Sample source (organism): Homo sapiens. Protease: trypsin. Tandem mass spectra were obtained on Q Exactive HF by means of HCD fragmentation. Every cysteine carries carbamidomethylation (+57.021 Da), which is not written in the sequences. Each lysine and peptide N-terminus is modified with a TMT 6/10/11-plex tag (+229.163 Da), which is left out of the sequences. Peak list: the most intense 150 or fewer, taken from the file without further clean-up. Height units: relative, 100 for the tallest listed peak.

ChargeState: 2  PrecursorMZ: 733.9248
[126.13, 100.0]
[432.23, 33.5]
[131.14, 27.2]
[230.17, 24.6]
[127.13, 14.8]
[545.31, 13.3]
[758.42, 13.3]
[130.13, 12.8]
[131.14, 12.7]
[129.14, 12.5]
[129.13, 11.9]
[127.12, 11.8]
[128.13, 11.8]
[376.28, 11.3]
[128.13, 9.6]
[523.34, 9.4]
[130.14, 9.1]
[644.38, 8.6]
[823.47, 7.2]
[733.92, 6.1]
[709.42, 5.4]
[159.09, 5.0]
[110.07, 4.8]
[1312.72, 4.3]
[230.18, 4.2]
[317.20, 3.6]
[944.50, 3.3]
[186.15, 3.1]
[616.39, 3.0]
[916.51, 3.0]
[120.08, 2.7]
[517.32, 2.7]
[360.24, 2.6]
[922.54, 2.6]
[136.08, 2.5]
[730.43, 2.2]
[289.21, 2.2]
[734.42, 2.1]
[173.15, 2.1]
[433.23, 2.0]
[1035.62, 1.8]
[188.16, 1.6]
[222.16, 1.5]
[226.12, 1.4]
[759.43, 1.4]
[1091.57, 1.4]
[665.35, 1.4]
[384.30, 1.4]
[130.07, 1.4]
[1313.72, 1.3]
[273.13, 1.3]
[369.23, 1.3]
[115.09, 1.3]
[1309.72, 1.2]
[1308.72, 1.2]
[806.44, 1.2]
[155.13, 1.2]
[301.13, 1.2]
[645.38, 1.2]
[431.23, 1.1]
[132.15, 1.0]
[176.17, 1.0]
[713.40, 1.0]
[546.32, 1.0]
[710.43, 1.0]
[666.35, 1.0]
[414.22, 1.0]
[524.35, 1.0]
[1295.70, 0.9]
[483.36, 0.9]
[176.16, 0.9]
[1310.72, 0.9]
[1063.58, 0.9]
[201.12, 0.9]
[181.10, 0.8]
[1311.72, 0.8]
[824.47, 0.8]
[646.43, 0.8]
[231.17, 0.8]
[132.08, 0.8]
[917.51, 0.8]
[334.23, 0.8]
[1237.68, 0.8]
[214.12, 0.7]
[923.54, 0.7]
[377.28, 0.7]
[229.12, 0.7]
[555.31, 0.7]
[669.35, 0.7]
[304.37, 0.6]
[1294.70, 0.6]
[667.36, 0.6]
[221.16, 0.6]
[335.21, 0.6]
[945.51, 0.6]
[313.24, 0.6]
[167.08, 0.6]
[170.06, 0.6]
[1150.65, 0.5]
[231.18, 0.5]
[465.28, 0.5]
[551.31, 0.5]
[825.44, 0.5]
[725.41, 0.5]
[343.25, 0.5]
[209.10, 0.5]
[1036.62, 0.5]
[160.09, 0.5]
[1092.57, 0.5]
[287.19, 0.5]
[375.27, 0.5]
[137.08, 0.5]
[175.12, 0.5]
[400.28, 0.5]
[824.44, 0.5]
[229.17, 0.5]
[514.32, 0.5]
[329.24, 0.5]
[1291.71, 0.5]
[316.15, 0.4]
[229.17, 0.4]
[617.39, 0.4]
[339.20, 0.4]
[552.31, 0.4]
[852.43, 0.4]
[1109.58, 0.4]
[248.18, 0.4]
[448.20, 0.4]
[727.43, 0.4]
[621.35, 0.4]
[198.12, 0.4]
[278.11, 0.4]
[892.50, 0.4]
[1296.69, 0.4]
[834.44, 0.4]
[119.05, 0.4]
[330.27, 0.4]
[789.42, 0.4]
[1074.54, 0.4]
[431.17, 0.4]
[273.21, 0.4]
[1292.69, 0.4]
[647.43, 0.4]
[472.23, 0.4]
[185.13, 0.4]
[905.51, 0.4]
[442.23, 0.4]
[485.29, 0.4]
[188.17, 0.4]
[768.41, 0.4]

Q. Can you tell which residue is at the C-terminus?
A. It is lysine (K).

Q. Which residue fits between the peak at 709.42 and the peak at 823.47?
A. The difference is 114.05, which corresponds to asparagine (N), residue mass 114.04.

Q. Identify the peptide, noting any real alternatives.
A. SDLVNWFK
How sure: 0.99

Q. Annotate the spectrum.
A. 120.08 is imm F, 126.13 is tag reporter, 127.12 is tag reporter, 127.13 is tag reporter, 128.13 is tag reporter, 128.13 is tag reporter, 129.13 is tag reporter, 129.14 is tag reporter, 130.13 is tag reporter, 130.14 is tag reporter, 131.14 is tag reporter, 131.14 is tag reporter, 132.15 is tag reporter M+1, 159.09 is imm W, 160.09 is imm W M+1, 201.12 is internal DL-CO, 214.12 is internal VN, 229.12 is internal DL, 230.17 is intact tag, 231.17 is intact tag M+1, 273.13 is internal NW-CO, 289.21 is a1, 301.13 is internal NW, 317.20 is b1, 376.28 is y1, 377.28 is y1 M+1, 414.22 is b2-H2O, 432.23 is b2, 433.23 is b2 M+1, 442.23 is internal DLVN, 448.20 is internal NWF, 517.32 is a3, 523.34 is y2, 524.35 is y2 M+1, 545.31 is b3, 546.32 is b3 M+1, 616.39 is a4, 617.39 is a4 M+1, 644.38 is b4, 645.38 is b4 M+1, 709.42 is y3, 710.43 is y3 M+1, 725.41 is precursor-NH3^2, 730.43 is a5, 733.92 is precursor^2, 734.42 is precursor^2 M+1, 758.42 is b5, 759.43 is b5 M+1, 806.44 is y4-NH3, 823.47 is y4, 824.47 is y4 M+1, 905.51 is y5-NH3, 916.51 is a6, 917.51 is a6 M+1, 922.54 is y5, 923.54 is y5 M+1, 944.50 is b6, 945.51 is b6 M+1, 1035.62 is y6, 1036.62 is y6 M+1, 1063.58 is a7, 1074.54 is b7-NH3, 1091.57 is b7, 1092.57 is b7 M+1, 1150.65 is y7

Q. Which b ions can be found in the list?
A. b1, b2, b3, b4, b5, b6 and b7.